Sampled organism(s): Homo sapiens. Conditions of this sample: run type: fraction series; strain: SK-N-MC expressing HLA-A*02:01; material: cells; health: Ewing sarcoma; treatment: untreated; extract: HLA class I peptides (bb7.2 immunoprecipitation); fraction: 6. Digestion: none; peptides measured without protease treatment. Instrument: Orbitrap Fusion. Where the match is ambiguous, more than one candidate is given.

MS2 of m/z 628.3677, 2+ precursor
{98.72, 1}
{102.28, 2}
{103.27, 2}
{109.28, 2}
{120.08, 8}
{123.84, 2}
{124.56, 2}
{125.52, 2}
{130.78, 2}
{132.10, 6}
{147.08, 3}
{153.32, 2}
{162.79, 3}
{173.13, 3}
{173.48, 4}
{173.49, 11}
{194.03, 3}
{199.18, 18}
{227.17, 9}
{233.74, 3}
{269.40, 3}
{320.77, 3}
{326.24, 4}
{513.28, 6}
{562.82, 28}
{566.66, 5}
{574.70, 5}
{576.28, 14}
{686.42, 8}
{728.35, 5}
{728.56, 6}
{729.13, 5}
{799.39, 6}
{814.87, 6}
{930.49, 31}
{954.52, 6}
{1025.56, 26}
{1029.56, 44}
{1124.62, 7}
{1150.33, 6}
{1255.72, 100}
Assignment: LLVDELRDAVL (high, 99%)
Chemical formula: C56H98N14O18
Backbone bonds with an ion: 6 of 10
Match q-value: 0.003
Taxon: Homo sapiens
Annotation: 132.10 [y1] | 199.18 [a2] | 227.17 [b2] | 326.24 [b3] | 513.28 [b9(2+)] | 562.82 [b10(2+)] | 686.42 [y6] | 930.49 [y8] | 954.52 [b8] | 1025.56 [b9] | 1029.56 [y9] | 1124.62 [b10] | 1255.72 [precursor]